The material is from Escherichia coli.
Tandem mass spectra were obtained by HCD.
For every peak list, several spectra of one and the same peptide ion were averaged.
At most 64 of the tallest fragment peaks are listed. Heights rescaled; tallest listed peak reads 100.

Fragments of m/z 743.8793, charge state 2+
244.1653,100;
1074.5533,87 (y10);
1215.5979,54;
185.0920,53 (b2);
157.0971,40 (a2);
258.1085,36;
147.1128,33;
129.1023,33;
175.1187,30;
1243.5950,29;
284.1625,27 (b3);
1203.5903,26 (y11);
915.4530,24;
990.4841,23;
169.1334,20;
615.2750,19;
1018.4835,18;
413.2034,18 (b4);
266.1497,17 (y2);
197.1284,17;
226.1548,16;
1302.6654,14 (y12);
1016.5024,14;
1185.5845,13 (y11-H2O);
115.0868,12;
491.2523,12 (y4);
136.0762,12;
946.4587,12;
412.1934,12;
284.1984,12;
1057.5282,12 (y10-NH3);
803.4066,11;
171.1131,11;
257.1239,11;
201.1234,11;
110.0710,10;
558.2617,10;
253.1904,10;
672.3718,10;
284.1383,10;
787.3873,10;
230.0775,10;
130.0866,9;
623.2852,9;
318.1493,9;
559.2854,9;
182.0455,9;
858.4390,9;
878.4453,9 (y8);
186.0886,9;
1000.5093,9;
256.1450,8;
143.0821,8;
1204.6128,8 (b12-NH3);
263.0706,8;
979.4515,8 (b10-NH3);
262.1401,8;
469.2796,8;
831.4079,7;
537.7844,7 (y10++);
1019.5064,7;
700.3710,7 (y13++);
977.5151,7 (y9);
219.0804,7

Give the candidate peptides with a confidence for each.
SPVEPVQSTAPQPK with a sodium ion in place of a proton (+21.982 Da); the site is not settled (prob. 0.99)

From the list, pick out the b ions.
b2, b3 and b4.